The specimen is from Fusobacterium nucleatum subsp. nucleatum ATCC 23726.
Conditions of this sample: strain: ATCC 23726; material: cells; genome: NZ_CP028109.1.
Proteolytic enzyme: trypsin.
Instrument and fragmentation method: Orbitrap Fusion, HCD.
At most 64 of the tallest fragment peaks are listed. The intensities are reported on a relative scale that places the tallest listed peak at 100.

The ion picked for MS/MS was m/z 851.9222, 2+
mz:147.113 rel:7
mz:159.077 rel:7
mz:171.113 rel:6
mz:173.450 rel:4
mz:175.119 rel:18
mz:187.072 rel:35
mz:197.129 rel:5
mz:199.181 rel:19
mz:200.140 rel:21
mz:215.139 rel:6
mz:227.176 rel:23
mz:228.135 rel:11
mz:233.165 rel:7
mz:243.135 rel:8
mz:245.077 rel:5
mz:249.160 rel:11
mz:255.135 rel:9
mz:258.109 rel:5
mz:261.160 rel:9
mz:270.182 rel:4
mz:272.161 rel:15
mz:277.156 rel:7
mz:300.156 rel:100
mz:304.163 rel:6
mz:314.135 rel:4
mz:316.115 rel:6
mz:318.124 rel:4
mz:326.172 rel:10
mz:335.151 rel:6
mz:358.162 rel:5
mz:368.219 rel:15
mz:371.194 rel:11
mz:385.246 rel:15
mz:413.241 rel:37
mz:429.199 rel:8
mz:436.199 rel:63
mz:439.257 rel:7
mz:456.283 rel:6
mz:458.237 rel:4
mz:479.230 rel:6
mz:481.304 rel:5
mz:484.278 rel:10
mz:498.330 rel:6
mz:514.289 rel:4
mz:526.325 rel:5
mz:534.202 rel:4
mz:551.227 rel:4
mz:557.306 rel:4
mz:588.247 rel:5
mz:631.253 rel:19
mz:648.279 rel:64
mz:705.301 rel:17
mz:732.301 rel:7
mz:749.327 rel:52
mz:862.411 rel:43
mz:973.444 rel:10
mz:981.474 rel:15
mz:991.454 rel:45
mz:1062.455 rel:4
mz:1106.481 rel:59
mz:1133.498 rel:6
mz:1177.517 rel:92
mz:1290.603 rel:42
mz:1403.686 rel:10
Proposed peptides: {"GEILLADEITPDTC(cam)R": "very strong"}
Modified residues: carbamidomethylation on C14; Precursor mass error: +3.2 ppm; Share of listed intensity explained: 78%; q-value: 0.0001; Order not shown by the fragments: G1-E2
Peak assignments:
  175.119 y1
  335.151 y2
  436.199 y3
  551.227 y4
  648.279 y5
  749.327 y6
  862.411 y7
  991.454 y8
  1106.481 y9
  1177.517 y10
  1290.603 y11
  1403.686 y12
  187.072 b2
  300.156 b3
  413.241 b4
  526.325 b5
  318.124 y2-NH3
  534.202 y4-NH3
  631.253 y5-NH3
  732.301 y6-NH3
  973.444 y8-H2O
  159.077 a2
  272.161 a3
  385.246 a4
  498.330 a5
  197.129 IT-H2O internal
  199.181 IL-CO internal
  215.139 IT internal
  227.176 IL internal
  243.135 EI internal
  245.077 DE internal
  314.135 TPD internal
  316.115 ADE internal
  358.162 DEI internal
  429.199 LADE internal